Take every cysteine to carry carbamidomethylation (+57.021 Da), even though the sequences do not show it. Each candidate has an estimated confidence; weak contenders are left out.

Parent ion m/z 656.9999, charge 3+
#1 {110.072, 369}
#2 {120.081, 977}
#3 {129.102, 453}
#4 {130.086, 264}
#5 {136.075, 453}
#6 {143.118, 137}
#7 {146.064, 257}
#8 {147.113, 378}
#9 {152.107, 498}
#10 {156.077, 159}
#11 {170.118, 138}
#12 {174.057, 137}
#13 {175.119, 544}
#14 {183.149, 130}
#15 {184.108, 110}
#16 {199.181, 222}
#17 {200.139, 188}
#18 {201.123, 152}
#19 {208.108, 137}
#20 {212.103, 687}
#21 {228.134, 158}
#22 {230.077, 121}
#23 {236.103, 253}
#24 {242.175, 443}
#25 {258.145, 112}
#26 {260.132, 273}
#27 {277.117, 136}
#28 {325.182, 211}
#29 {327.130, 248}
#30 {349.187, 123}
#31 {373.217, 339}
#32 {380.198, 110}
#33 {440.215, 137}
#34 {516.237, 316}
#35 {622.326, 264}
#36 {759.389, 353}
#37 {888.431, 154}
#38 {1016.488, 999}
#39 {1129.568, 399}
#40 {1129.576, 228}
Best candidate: RIMDPNIIGAEHYNVAR
Posterior probability: 0.85
Not ruled out: something else 0.15
Modifications: none
Precursor mass error: -11.2 ppm
Bonds covered: 6 of 16
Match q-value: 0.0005
Precursor neutral mass: 1967.978 Da
Peak identities: 110.072 imm. H, 136.075 imm. Y, 175.119 y1, 327.130 int DPN, 380.198 y6^2+, 440.215 int DPNI, 622.326 y5, 759.389 y6, 888.431 y7, 1016.488 y9, 1129.576 y10

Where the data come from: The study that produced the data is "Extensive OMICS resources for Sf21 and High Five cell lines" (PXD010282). Species listed for the study: Spodoptera frugiperda and Trichoplusia ni. Sample conditions: strain: Sf21; material: cells; extract: tryptic peptides, high pH reversed-phase prefractionated; method: MaxQuant Andromeda peak list, HCD FTMS. Proteins were cut into peptides with trypsin. Charge deconvolution was applied to those fragments whose charge was readable.